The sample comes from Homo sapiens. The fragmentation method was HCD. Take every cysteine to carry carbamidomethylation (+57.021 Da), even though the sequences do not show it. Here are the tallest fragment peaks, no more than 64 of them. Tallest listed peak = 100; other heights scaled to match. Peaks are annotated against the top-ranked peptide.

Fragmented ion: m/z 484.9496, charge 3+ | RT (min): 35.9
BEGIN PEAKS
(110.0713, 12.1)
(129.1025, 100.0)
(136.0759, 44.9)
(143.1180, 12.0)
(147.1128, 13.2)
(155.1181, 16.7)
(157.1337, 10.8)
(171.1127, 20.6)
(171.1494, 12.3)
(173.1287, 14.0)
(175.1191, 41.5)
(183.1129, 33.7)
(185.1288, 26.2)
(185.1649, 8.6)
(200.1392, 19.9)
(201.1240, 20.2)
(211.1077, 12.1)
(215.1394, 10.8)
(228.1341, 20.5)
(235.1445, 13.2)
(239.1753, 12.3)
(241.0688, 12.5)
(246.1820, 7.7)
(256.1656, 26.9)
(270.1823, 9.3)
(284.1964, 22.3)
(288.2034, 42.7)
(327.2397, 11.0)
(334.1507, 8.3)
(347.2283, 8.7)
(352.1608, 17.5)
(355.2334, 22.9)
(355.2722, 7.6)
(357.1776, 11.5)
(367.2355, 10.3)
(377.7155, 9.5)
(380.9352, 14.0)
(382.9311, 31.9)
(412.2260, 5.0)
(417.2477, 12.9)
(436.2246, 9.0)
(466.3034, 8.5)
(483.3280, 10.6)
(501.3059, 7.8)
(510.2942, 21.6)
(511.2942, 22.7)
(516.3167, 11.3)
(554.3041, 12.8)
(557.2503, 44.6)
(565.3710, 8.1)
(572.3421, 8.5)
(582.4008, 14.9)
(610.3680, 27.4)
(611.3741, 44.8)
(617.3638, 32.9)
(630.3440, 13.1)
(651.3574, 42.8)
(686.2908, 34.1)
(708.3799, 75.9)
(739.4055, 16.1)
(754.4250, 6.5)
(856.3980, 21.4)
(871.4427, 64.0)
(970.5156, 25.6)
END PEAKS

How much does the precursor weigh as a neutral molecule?
1451.827 Da, calculated as (m/z − 1.00728) × 3.

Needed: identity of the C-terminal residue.
The residue is arginine (R).

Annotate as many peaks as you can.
{"175.1191": "y1", "288.2034": "y2", "417.2477": "y3", "554.3041": "y4", "651.3574": "y5", "708.3799": "y6", "871.4427": "y7", "436.2246": "y7^2", "970.5156": "y8", "200.1392": "b2", "483.3280": "b5", "582.4008": "b6", "183.1129": "b2-NH3", "367.2355": "b4-NH3", "466.3034": "b5-NH3", "565.3710": "b6-NH3", "256.1656": "int. ALA", "270.1823": "int. AVV", "284.1964": "int. LAV", "355.2334": "int. ALAV", "110.0713": "immonium H", "136.0759": "immonium Y"}

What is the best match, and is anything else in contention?
KALAVVYGPHEIR (very high)

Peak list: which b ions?
b2, b5 and b6.

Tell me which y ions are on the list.
y1, y2, y3, y4, y5, y6, y7 and y8.

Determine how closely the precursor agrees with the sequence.
The mass error is +1.4 ppm, as the calculated m/z is 484.9489.